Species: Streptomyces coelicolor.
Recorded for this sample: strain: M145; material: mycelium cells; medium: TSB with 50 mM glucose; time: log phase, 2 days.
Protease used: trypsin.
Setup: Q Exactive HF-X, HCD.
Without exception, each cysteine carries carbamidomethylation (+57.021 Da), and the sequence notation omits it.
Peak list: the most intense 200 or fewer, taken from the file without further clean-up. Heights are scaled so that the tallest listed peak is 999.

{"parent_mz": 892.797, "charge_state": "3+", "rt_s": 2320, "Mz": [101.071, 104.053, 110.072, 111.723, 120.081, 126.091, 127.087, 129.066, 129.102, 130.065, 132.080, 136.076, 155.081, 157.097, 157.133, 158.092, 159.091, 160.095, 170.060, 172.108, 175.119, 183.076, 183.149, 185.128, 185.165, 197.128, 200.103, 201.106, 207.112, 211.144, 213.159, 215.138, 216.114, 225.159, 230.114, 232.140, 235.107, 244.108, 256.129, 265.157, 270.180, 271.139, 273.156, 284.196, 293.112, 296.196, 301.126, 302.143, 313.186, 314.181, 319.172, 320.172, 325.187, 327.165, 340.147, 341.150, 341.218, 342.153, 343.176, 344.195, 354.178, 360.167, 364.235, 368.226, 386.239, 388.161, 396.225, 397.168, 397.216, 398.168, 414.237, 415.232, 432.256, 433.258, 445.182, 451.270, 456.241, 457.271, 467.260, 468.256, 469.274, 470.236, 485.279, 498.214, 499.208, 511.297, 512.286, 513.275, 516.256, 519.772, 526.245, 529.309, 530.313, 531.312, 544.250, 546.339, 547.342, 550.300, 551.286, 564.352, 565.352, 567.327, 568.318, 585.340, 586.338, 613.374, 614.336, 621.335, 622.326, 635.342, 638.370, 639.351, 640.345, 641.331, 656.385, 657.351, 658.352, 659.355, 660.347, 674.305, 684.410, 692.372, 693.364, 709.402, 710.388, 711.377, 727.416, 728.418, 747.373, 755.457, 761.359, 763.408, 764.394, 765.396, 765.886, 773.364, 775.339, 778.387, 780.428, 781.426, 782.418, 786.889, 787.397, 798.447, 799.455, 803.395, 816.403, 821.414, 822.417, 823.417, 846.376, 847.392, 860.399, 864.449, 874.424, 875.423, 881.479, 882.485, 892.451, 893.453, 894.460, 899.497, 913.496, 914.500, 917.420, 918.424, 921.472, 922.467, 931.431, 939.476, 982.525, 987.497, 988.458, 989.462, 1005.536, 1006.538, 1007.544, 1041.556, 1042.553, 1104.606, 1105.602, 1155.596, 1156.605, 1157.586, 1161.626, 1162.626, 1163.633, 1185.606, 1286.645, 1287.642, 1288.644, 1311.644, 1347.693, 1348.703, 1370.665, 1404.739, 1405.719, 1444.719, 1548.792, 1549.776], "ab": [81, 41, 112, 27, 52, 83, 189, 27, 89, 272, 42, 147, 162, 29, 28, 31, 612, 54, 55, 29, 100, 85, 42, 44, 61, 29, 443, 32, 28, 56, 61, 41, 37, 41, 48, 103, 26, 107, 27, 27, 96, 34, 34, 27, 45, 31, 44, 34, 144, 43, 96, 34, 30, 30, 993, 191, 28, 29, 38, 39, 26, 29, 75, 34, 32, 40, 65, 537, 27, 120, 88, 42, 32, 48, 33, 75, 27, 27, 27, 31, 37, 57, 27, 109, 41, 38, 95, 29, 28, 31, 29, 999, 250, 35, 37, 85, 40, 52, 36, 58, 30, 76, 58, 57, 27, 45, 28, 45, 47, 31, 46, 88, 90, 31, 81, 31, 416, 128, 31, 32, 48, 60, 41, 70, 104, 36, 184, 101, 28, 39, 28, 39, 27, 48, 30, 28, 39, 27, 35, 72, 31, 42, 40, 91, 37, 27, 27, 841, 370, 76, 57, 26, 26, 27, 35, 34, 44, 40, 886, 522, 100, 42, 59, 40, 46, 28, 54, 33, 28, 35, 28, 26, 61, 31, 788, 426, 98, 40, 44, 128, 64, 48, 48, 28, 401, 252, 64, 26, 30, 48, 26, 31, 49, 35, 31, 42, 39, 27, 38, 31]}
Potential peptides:
  AQLTK[Carbamyl]AAATTQGSGWGVLAYEPLSGR - 90%
Modified residues: carbamylation on K5; Monoisotopic mass: 2675.3667 Da; Bond coverage: 19 of 25; Measured neutral mass: 2675.369 Da; Residues whose order the peaks leave open: A1-Q2, T10-Q11, G12-S13, G14-W15, L18-A19
Peak assignments:
101.071: immonium Q
129.102: int. GV-CO
136.076: immonium Y
157.097: int. GV
157.133: int. LA-CO
158.092: y1-NH3+
159.091: immonium W
160.095: immonium W iso1
172.108: a2+
175.119: y1+
183.076: b2-NH3+
183.149: int. PL-CO
185.128: int. LA
185.165: int. VL-CO
197.128: int. LT-H2O
200.103: b2+
201.106: b2+ iso1
207.112: int. AY-CO
211.144: int. PL
213.159: int. VL
215.138: int. LT
216.114: int. GW-CO
230.114: int. TQ
232.140: y2+
235.107: int. AY
244.108: int. GW
265.157: y5++
270.180: int. GVL
273.156: int. TK[Carbamyl]
284.196: int. VLA
293.112: int. YE
302.143: y3-NH3+
313.186: b3+
314.181: int. K[Carbamyl]AA
319.172: y3+
341.218: int. GVLA
343.176: int. WGV
344.195: int. TK[Carbamyl]A
386.239: a4+
388.161: int. GSGW
396.225: b4-H2O+
414.237: b4+
415.232: y4-NH3+
432.256: y4+
511.297: y5-H2O+
512.286: y5-NH3+
529.309: y5+
530.313: y5+ iso1
531.312: y5+ iso2
567.327: b5-H2O+
585.340: b5+
639.351: b6-NH3+
640.345: y6-H2O+
641.331: y6-NH3+
658.352: y6+
659.355: y6+ iso1
709.402: b7-H2O+
710.388: b7-NH3+
727.416: b7+
728.418: b7+ iso1
765.886: y15-H2O++
781.426: b8-NH3+
786.889: b16++
787.397: b16++ iso1
798.447: b8+
799.455: b8+ iso1
821.414: y7+
822.417: y7+ iso1
823.417: y7+ iso2
881.479: b9-H2O+
882.485: b9-H2O+ iso1
899.497: b9+
982.525: b10-H2O+
1005.536: y9+
1006.538: y9+ iso1
1007.544: y9+ iso2
1104.606: y10+
1105.602: y10+ iso1
1161.626: y11+
1162.626: y11+ iso1
1163.633: y11+ iso2
1404.739: y13+
1548.792: y15+